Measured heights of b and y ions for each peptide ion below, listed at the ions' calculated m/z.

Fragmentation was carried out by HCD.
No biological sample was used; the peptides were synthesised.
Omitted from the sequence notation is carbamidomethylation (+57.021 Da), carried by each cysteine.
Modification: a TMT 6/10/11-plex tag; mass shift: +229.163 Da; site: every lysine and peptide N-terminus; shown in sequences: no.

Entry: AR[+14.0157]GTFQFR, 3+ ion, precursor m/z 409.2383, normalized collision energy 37
175.119,1.00 <y1>
225.627,0.01 <y3^2>
236.166,0.30 <b2^2>
264.676,0.04 <b3^2>
299.161,0.06 <y4^2>
301.207,0.31 <b1>
315.200,0.11 <b4^2>
322.187,0.77 <y2>
388.734,0.26 <b5^2>
450.246,0.87 <y3>
452.764,0.54 <b6^2>
463.254,0.14 <y7^2>
471.324,0.02 <b2>
526.298,0.10 <b7^2>
597.314,0.47 <y4>
629.393,0.02 <b4>
698.362,0.11 <y5>
755.383,0.28 <y6>
776.462,0.07 <b5>
904.520,0.04 <b6>
1051.589,0.01 <b7>

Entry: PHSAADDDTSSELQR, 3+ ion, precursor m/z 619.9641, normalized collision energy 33
175.119,0.19 <y1>
232.645,0.24 <b2^2>
276.161,0.64 <b3^2>
303.178,0.36 <y2>
311.679,0.70 <b4^2>
347.198,0.46 <b5^2>
404.711,0.67 <b6^2>
416.262,0.32 <y3>
462.225,0.59 <b7^2>
464.282,0.43 <b2>
519.738,1.00 <b8^2>
545.304,0.25 <y4>
551.314,0.19 <b3>
570.262,0.23 <b9^2>
583.252,0.03 <y10^2>
613.778,0.04 <b10^2>
622.351,0.25 <b4>
632.336,0.84 <y5>
693.388,0.18 <b5>
719.368,0.99 <y6>
808.415,0.14 <b6>
820.416,0.43 <y7>
923.442,0.11 <b7>
935.443,0.25 <y8>
1038.469,0.13 <b8>
1050.470,0.14 <y9>
1165.497,0.13 <y10>
1236.534,0.07 <y11>

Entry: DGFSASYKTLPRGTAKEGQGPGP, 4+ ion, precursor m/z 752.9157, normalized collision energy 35
116.071,0.67 <y1>
173.092,0.33 <y2>
270.145,1.00 <y3>
327.166,0.33 <y4>
345.197,0.33 <b1>
708.382,0.33 <b9^2>
764.924,0.33 <b10^2>
888.822,0.33 <y22^3>
894.832,0.33 <b19^3>
913.839,0.67 <b20^3>
946.190,0.33 <b21^3>

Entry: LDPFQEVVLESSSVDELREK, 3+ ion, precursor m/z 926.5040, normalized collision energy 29
331.213,0.02 <y3^2>
343.254,0.18 <b1>
376.276,0.27 <y1>
387.755,0.11 <y4^2>
452.277,0.30 <y5^2>
458.281,0.94 <b2>
505.318,0.06 <y2>
555.334,0.03 <b3>
646.356,0.03 <y9^2>
689.872,0.16 <y10^2>
702.402,0.08 <b4>
754.394,0.03 <y11^2>
774.503,0.03 <y4>
810.936,0.08 <y12^2>
830.461,0.08 <b5>
860.470,0.11 <y13^2>
903.546,0.07 <y5>
910.004,0.10 <y14^2>
959.504,0.18 <b6>
974.525,0.08 <y15^2>
1018.573,0.08 <y6>
1038.555,0.05 <y16^2>
1058.572,0.14 <b7>
1112.089,0.05 <y17^2>
1157.640,0.10 <b8>
1160.615,1.00 <y18^2>
1201.618,0.04 <b19^2>
1204.673,0.05 <y8>
1218.129,0.14 <y19^2>
1270.724,0.04 <b9>
1291.706,0.07 <y9>
1378.738,0.14 <y10>
1399.767,0.06 <b10>
1507.780,0.11 <y11>
1620.864,0.08 <y12>
1719.933,0.06 <y13>
1874.958,0.03 <b15>

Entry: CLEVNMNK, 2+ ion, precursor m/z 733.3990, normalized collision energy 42
376.276,0.38 <y1>
390.201,1.00 <b1>
490.319,0.29 <y2>
503.285,0.34 <b2>
621.359,0.19 <y3>
632.328,0.94 <b3>
731.396,0.26 <b4>
735.402,0.23 <y4>
834.471,0.10 <y5>
845.439,0.30 <b5>
963.513,0.05 <y6>
976.479,0.05 <b6>
1076.597,0.04 <y7>
1090.522,0.04 <b7>

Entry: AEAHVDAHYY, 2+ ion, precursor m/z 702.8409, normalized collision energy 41
182.081,0.02 <y1>
301.207,0.07 <b1>
345.145,0.04 <y2>
369.211,0.07 <b5^2>
426.724,1.00 <b6^2>
430.250,0.42 <b2>
462.243,0.15 <b7^2>
482.203,0.04 <y3>
501.287,0.76 <b3>
530.772,0.02 <b8^2>
638.346,0.67 <b4>
737.414,0.18 <b5>
852.441,0.99 <b6>
923.478,0.31 <b7>

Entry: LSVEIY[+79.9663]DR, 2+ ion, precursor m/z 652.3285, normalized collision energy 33
175.119,1.00 <y1>
343.254,0.49 <b1>
430.286,0.24 <b2>
529.355,0.15 <b3>
533.176,0.10 <y3>
646.260,0.29 <y4>
658.397,0.60 <b4>
771.481,0.31 <b5>
775.302,0.07 <y5>
874.371,0.13 <y6>
961.403,0.39 <y7>
1014.511,0.13 <b6>
1129.538,0.37 <b7>

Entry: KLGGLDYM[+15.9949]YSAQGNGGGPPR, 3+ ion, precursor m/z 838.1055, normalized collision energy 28
175.119,0.04 <y1>
294.218,0.01 <b1^2>
350.760,0.03 <b2^2>
369.224,0.05 <y3>
379.270,0.03 <b3^2>
407.781,0.03 <b4^2>
420.210,0.03 <y9^2>
426.246,0.03 <y4>
464.323,0.05 <b5^2>
483.267,0.03 <y5>
521.837,0.86 <b6^2>
540.289,0.07 <y6>
603.368,0.21 <b7^2>
654.332,0.04 <y7>
676.886,0.36 <b8^2>
711.353,0.22 <y8>
758.418,0.22 <b9^2>
801.934,0.26 <b10^2>
837.452,1.00 <b11^2>
839.412,0.18 <y9>
901.482,0.12 <b12^2>
910.449,0.16 <y10>
927.639,0.03 <b5>
929.992,0.03 <b13^2>
987.014,0.04 <b14^2>
997.481,0.22 <y11>
1042.666,0.07 <b6>
1072.546,0.05 <b17^2>
1160.544,0.14 <y12>
1307.580,0.04 <y13>
1470.643,0.05 <y14>

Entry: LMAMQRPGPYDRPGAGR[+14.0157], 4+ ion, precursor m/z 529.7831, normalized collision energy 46
189.135,0.38 <y1>
236.137,0.11 <y5^2>
246.156,0.07 <y2>
314.188,0.37 <y6^2>
317.193,0.08 <y3>
343.254,0.65 <b1>
371.701,0.04 <y7^2>
374.215,0.36 <y4>
453.233,0.04 <y8^2>
471.267,1.00 <y5>
474.295,0.78 <b2>
480.770,0.08 <b6^2>
501.759,0.09 <y9^2>
530.270,0.18 <y10^2>
545.332,1.00 <b3>
557.807,0.31 <b8^2>
578.797,0.54 <y11^2>
591.959,0.03 <y16^3>
600.646,0.02 <b14^3>
627.369,0.07 <y6>
676.372,0.33 <b4>
745.378,0.08 <b11^2>
804.431,0.08 <b5>

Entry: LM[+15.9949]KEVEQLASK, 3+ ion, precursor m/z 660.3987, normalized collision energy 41
343.254,0.47 <b1>
376.276,0.63 <y1>
424.277,0.02 <b3^2>
463.308,0.77 <y2>
488.799,0.14 <b4^2>
534.345,1.00 <y3>
538.333,0.06 <b5^2>
602.854,0.15 <b6^2>
647.429,0.50 <y4>
666.883,0.16 <b7^2>
723.426,0.05 <b8^2>
745.453,0.17 <y9^2>
758.944,0.04 <b9^2>
775.488,0.30 <y5>
802.460,0.06 <b10^2>
904.530,0.36 <y6>
976.590,0.04 <b4>
1003.599,0.18 <y7>
1132.641,0.11 <y8>
1332.760,0.04 <b7>
1445.844,0.03 <b8>
1603.913,0.13 <b10>